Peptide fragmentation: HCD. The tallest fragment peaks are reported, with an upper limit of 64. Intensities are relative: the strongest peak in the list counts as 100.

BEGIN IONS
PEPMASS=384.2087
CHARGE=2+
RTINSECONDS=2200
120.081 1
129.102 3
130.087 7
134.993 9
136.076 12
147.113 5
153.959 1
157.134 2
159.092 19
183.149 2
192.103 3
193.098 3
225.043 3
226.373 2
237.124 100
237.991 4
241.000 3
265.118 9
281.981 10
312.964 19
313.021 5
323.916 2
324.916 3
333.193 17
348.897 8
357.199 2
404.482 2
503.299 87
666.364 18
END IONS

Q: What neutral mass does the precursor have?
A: 766.403 Da, calculated as (m/z − 1.00728) × 2.

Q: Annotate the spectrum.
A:
y1 +K: 147.113
y2 +W: 333.193
y4 +VA: 503.299
y5 +Y: 666.364
b2 +TY: 265.118
y1-H2O: 129.102
y1-NH3: 130.087
a2: 237.124
immonium Y: 136.076
immonium W: 159.092

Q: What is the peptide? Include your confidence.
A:
1. TYVAWK (confidence 90%)

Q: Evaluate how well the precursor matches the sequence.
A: The theoretical m/z is 384.2080, which gives an error of +1.9 ppm.

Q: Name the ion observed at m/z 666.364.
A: Identity of m/z 666.364: y5 - the last 5 residues (YVAWK), charge 1+.